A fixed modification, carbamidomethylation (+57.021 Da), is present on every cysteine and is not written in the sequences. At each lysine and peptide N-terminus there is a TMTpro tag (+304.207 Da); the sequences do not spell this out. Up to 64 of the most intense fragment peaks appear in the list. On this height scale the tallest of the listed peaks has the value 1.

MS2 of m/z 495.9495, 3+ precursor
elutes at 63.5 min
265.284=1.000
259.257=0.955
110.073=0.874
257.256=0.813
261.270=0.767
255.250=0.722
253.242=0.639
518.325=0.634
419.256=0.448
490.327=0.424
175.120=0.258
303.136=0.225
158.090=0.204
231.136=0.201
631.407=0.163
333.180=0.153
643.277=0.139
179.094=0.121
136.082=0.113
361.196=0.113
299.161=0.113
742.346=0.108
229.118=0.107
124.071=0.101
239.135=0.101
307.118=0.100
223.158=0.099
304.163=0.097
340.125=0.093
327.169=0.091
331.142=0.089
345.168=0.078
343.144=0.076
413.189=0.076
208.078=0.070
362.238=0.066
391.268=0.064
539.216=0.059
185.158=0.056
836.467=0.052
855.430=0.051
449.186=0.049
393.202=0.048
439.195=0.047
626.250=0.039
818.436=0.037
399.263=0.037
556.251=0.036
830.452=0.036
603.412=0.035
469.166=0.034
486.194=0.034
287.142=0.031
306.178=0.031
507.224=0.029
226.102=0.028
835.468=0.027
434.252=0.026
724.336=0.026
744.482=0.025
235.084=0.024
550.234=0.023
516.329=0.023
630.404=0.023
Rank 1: GGVILVSHDER
Confidence in the match: 99%
Modifications: only the fixed ones
Formula: C58[13C]7H109N17[15N]2O20
Calculated monoisotopic mass: 1484.8272 Da
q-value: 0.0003
Neutral mass: 1484.827 Da
Order taken from the database: H8-D9
Fragment annotation: y1 (175.120) | y2 (304.163) | y4 (556.251) | y5 (643.277) | y6 (742.346) | y7 (855.430) | b1 (362.238) | b2 (419.256) | b3 (518.325) | b4 (631.407) | b5 (744.482) | y1-NH3 (158.090) | y4-NH3 (539.216) | y5-NH3 (626.250) | y6-H2O (724.336) | a2 (391.268) | a3 (490.327) | a4 (603.412) | SHD internal (340.125) | VSHD internal (439.195) | SHDE internal (469.166) | imm. H (110.073)

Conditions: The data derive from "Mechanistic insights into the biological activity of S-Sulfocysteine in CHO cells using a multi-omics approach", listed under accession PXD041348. The sample was obtained from Cricetulus griseus. Sample details: run type: fraction series; strain: CHO-K1 GS; material: cells; extract: tryptic peptides, high pH reversed-phase fraction; fraction: fraction 2. Proteolytic enzyme: trypsin. The measurements were made on timsTOF Pro.